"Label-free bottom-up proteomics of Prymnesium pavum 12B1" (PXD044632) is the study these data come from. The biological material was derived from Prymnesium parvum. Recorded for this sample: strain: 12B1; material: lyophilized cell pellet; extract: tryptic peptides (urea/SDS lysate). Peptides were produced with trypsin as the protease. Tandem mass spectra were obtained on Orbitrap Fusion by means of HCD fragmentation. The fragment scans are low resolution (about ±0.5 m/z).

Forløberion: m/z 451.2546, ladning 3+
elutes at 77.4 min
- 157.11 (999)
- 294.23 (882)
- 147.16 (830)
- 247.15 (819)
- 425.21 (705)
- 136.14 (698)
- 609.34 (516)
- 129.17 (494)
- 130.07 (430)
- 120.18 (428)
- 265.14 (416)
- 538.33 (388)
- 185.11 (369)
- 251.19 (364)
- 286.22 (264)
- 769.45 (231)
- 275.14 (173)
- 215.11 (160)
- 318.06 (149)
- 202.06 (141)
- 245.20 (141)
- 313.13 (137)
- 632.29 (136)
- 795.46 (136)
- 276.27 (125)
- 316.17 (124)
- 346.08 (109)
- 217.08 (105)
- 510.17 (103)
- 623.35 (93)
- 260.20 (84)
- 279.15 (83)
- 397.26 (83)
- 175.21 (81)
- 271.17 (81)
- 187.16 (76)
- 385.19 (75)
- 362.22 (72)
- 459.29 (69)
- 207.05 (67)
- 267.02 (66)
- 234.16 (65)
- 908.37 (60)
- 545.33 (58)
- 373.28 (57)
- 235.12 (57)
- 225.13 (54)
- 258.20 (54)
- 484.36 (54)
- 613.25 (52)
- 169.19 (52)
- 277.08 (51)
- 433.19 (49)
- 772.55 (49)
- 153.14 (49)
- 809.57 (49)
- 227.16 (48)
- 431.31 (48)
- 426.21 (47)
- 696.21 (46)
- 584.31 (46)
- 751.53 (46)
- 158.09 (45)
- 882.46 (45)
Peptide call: AIVDAIHSGDLLK
Assignment confidence: 99%
Elemental formula: C60H102N16O19
Calculated monoisotopic mass: 1350.7507 Da
Mass error: -6.5 ppm
Intensity explained: 28%
Species: Prymnesium parvum
Ion assignments:
| m/z | ion |
|---|---|
| 129.17 | y1-H2O+ |
| 147.16 | y1+ |
| 157.11 | a2+ |
| 185.11 | b2+ |
| 187.16 | y3++ |
| 260.20 | y2+ |
| 373.28 | y3+ |
| 385.19 | y7++ |
| 545.33 | y5+ |
| 584.31 | y11++ |
| 632.29 | y6+ |
| 769.45 | y7+ |
| 882.46 | y8+ |